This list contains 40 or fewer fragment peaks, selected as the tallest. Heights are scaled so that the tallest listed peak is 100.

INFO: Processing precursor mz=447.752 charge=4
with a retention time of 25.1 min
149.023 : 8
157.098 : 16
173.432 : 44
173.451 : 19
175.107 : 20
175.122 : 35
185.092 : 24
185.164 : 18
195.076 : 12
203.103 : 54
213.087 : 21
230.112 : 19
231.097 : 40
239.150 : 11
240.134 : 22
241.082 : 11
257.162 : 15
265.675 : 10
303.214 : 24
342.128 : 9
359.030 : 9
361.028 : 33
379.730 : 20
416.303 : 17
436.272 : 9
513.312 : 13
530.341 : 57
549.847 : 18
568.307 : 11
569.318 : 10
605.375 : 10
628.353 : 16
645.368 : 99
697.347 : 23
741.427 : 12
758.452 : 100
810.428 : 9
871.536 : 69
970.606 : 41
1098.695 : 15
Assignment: TTEETQKVILDNLKR (0.99)
PTMs: none; Molecular formula: C76H134N22O27; Theoretical neutral mass: 1786.9789 Da; Matched intensity: 71%; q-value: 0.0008; Protein match: tRNA uridine 5-carboxymethylaminomethyl modification enzyme MnmG (mnmG, Q181S8); Protein's organism: Clostridioides difficile
Labelled peaks:
| m/z | ion |
|---|---|
| 175.12 | y1+ +R |
| 303.21 | y2+ +K |
| 416.30 | y3+ +L |
| 530.34 | y4+ +N |
| 265.68 | y4++ |
| 645.37 | y5+ +D |
| 758.45 | y6+ +L |
| 379.73 | y6++ |
| 871.54 | y7+ +I |
| 436.27 | y7++ |
| 970.61 | y8+ +V |
| 1098.70 | y9+ +K |
| 203.10 | b2+ +TT |
| 513.31 | y4-NH3+ |
| 257.16 | y4-NH3++ |
| 741.43 | y6-NH3+ |
| 605.38 | y10-NH3++ |
| 185.09 | b2-H2O+ |
| 175.11 | a2+ |
| 213.09 | internal-TE-H2O |
| 230.11 | internal-TQ |
| 231.10 | internal-TE |

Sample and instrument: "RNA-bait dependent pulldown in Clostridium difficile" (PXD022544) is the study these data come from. Sample organism: Clostridioides difficile 630. The sample: strain: 630; material: cell lysate; extract: RNA-bait pull-down eluate (streptavidin beads). The sample was digested using trypsin. Acquisition: HCD on Orbitrap Fusion.